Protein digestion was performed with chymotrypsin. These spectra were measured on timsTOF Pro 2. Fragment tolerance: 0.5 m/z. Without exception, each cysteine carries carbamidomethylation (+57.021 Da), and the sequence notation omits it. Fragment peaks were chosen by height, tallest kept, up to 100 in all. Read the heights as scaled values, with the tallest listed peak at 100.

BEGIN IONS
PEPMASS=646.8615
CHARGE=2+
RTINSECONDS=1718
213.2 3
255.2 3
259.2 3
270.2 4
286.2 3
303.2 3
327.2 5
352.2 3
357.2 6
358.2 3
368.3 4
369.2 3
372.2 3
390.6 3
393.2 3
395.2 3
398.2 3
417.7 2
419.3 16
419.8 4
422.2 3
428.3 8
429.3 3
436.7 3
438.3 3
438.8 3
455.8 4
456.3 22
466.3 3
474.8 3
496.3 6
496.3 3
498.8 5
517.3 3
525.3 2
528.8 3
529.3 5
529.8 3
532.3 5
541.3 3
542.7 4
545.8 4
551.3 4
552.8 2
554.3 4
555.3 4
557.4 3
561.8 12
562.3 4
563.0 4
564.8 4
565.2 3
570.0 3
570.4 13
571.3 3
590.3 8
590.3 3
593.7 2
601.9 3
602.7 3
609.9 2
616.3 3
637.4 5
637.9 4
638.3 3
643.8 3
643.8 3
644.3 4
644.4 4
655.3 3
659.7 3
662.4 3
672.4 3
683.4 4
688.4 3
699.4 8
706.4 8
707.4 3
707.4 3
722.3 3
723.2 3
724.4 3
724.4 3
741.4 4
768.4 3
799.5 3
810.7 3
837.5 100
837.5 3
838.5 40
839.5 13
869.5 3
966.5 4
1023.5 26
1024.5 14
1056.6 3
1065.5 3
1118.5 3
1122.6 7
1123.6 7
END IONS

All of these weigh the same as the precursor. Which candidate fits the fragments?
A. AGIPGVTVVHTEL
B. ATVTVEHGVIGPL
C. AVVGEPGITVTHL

Best fit: C
Matched b and y ions per candidate: 3 for A, 6 for B and 14 for C.

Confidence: 0.99
Fragment matches: 570.4 [y5], 683.4 [y6], 837.5 [y8], 419.3 [y8(2+)], 966.5 [y9], 1023.5 [y10], 1122.6 [y11], 561.8 [y11(2+)], 270.2 [b3], 327.2 [b4], 456.3 [b5], 352.2 [y3-H2O], 438.3 [b5-H2O], 706.4 [b8-NH3], 428.3 [a5], 571.3 [y5 isotope], 707.4 [b8-NH3 isotope]